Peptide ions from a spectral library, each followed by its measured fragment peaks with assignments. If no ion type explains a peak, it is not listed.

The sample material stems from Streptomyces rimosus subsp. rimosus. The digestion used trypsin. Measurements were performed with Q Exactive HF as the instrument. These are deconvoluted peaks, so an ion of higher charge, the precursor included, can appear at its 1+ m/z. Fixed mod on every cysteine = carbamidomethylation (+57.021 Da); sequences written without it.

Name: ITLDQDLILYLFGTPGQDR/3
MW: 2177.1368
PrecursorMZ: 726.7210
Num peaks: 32
155.082 314 int PG
175.120 226 y1
187.145 95 a2
215.139 95 b2
233.165 73 int LF-CO
249.160 100 int LY-CO
261.161 54 int LF
277.155 96 int LY
357.177 62 int LDQ
359.120 57 int DQD
472.205 102 int LDQD
475.228 99 y4
555.250 158 y5-NH3
572.279 929 y5
668.328 106 b6-H2O
673.326 156 y6
712.334 176 y7-H2O
730.348 999 y7
781.408 256 b7-H2O
799.421 293 b7
859.401 200 y8-H2O
877.417 915 y8
894.494 236 b8-H2O
912.508 352 b8
972.494 84 y9-H2O
990.502 264 y9
1007.580 88 b9-H2O
1025.590 192 b9
1135.556 87 y10-H2O
1153.567 176 y10
1248.636 55 y11-H2O
1266.651 63 y11
Conf.: very high

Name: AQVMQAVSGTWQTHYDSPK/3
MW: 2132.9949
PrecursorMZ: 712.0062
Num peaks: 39
147.113 36 y1
159.092 69 imm. W
171.113 40 int AV
172.108 74 a2
183.077 278 b2-NH3
185.093 53 int SP
200.103 999 b2
203.122 64 int VM-CO
226.155 34 y2-H2O
231.117 44 int VM
244.166 135 y2
258.146 41 int AVS
260.107 189 int MQ
282.145 76 b3-NH3
299.172 390 b3
331.146 215 int MQA
331.200 149 y3
359.175 100 int QVM
402.221 47 a4
430.213 134 b4
446.224 59 y4
541.245 41 b5-NH3
609.289 143 y5
746.349 172 y6
847.398 248 y7
957.443 35 y8-H2O
958.435 80 y8-NH3
975.455 150 y8
1161.536 233 y9
1262.577 102 y10
1301.597 46 y11-H2O
1319.605 294 y11
1388.622 111 y12-H2O
1406.637 774 y12
1487.703 53 y13-H2O
1505.701 274 y13
1576.745 266 y14
1686.781 216 y15-H2O
1835.828 47 y16
Conf.: very high

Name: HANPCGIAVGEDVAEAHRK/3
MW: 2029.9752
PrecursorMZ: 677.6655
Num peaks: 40
143.118 66 int GI-CO
171.113 47 int GI
181.109 135 a2
187.072 47 int GE
209.104 351 b2
258.091 41 int PC
302.099 103 int GED
303.215 64 y2
305.136 282 b3-H2O
315.113 42 int PCG
323.147 192 b3
401.164 85 int VGED
428.198 78 int PCGI
440.274 99 y3
499.237 75 int PCGIA
511.312 235 y4
580.229 62 b5
637.252 526 b6
640.351 286 y5
711.391 677 y6
722.341 180 a7
750.337 647 b7
797.390 58 y15-H2O++
810.459 321 y7
821.374 808 b8
920.440 188 b9
925.486 320 y8
977.457 48 b10
1054.529 133 y9
1093.538 105 y10-H2O
1111.551 999 y10
1210.619 362 y11
1221.536 181 b12
1281.655 262 y12
1451.762 82 y14
1690.829 57 y16-H2O
1708.846 357 y16
1822.878 115 y17
1893.917 53 y18
2030.993 153 p
Conf.: very high

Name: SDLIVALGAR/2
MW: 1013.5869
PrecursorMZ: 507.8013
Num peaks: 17
72.082 520 imm. V
86.097 999 imm. L/I
143.118 40 int VA-CO
158.093 35 y1-NH3
171.113 32 int VA
175.120 221 y1
203.067 87 b2
242.151 32 int ALG
286.151 36 y3-NH3
288.157 30 a3
303.175 180 y3
316.151 219 b3
416.263 79 y4
487.301 224 y5
586.369 511 y6
699.454 157 y7
812.537 34 y8
Conf.: very high